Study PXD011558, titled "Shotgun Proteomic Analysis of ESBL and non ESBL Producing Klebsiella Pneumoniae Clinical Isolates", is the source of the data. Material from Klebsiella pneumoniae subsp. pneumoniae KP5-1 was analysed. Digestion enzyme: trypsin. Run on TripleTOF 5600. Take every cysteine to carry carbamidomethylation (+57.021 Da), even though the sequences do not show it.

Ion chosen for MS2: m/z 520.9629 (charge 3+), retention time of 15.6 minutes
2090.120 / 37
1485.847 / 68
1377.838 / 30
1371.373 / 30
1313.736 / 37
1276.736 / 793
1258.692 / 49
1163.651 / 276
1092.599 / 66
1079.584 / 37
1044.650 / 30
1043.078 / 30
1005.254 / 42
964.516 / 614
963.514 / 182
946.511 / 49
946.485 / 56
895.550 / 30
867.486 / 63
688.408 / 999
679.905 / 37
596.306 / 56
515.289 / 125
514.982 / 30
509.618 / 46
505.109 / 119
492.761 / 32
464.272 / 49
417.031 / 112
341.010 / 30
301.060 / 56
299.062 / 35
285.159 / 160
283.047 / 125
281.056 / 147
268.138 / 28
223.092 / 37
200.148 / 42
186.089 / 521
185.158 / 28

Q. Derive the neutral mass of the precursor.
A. It is 1559.867 Da, since (m/z − 1.00728) × 3 gives that value.

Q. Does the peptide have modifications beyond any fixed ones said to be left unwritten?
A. No, there is none to report.

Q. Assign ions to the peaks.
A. 596.306 = y5, 867.486 = y8, 964.516 = y9, 1092.599 = y10, 1163.651 = y11, 1276.736 = y12, 688.408 = y13²⁺, 186.089 = b2, 285.159 = b3, 1079.584 = b11, 1313.736 = b13, 464.272 = y4-H2O, 946.511 = y9-H2O, 1258.692 = y12-H2O, 679.905 = y13-NH3²⁺, 1485.847 = y14-H2O, 268.138 = b3-NH3, 514.982 = precursor-H2O³⁺, 515.289 = precursor-NH3³⁺

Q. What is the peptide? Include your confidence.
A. GQVLAKPGTINPHTK 99%

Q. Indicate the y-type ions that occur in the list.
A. y5, y8, y9, y10, y11, y12 and y13.

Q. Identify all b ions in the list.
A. b2, b3, b11 and b13.